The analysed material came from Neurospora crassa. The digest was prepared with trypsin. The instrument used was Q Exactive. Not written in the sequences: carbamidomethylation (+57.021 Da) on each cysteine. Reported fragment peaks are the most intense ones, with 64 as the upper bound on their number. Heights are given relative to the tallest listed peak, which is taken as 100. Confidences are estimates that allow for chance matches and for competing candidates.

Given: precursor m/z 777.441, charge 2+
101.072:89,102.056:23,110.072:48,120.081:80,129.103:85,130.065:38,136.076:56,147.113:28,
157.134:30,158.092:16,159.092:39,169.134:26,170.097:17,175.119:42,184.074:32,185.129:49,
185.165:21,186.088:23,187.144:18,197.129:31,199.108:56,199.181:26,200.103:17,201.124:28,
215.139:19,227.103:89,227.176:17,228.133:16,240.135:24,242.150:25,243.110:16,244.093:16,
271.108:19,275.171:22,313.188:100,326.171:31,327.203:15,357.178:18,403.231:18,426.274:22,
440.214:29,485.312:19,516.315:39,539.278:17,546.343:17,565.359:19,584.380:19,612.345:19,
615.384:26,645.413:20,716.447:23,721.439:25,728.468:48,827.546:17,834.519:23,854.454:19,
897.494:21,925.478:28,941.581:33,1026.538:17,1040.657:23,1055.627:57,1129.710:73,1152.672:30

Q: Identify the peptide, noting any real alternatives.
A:
- WTPEVNVLVLQGAK | 99%

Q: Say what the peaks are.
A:
147.11 y(1)
275.17 y(3)
403.23 y(4)
516.32 y(5)
615.38 y(6)
728.47 y(7)
941.58 y(9)
1040.66 y(10)
129.10 y(1)-H2O
201.12 y(2)-NH3
1152.67 y(11)-NH3
101.07 imm(Q)
102.06 imm(E)
159.09 imm(W)

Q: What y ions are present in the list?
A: y1, y3, y4, y5, y6, y7, y9 and y10.

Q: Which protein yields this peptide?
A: Chromatin remodelling complex ATPase chain ISW1 (crf4-1, Q7RXH5), residues 254 to 267.